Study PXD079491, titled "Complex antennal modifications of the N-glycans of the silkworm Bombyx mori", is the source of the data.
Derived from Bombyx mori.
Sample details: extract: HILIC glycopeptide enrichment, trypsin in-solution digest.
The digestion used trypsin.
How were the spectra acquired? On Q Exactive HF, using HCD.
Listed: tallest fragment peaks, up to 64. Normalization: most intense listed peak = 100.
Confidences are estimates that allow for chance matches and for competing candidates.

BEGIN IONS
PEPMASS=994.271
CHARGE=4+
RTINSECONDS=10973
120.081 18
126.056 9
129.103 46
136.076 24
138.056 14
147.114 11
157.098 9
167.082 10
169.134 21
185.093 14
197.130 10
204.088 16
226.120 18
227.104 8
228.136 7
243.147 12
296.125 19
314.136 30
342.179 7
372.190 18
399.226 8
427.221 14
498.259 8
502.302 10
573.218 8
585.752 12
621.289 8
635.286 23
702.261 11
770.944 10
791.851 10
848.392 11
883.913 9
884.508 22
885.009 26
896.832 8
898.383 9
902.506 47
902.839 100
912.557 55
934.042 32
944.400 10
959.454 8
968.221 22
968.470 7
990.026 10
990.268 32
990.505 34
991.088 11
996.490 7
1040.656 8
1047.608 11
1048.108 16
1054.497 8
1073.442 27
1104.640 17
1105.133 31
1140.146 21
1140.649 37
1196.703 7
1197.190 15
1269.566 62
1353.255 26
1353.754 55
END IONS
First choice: NKEPSGSEDEPVPSEIANNLVNLTGDNLKPLTVNQIK - 0.90
Calculated monoisotopic mass: 3973.0280 Da
Matched intensity: 74%
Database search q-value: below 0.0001
Observed mass: 3973.055 Da
Residues whose order the peaks leave open: N1-K2, P4-D9, P13-E15, N19-L20, N22-L23, T24-L28, P30-V33, N34-I36
Annotation: 902.839 [y25(3+) 13C], 1269.566 [b12], 912.557 [y8], 1353.754 [y25(2+) 13C], 902.506 [y25(3+)], 129.103 [y1-18], 1140.649 [y21(2+) 13C], 934.042 [y17(2+)], 314.136 [internal-EPS], 1073.442 [b10], 885.009 [y16(2+) 13C], 1353.255 [y25(2+)], 635.286 [b12(2+)], 884.508 [y16(2+)], 169.134 [internal-PV-28], 1140.146 [y21(2+)], 296.125 [internal-EPS-18], 372.190 [b3], 226.120 [b2-17], 1048.108 [y19(2+) 13C], 185.093 [internal-PS], 427.221 [internal-PSEI], 243.147 [b2], 585.752 [b11(2+)], 147.114 [y1], 848.392 [b16(2+)], 1047.608 [y19(2+)], 167.082 [internal-PS-18], 944.400 [b9], 197.130 [internal-PV], 791.851 [b15(2+)], 502.302 [y4], 770.944 [y14(2+)], 883.913 [b17(2+)], 157.098 [internal-PS-28], 227.104 [internal-EP], 1054.497 [b20(2+)], 498.259 [internal-PSEIA], 1040.656 [y9], 573.218 [internal-PSGSED], 228.136 [internal-NL], 342.179 [internal-NNL]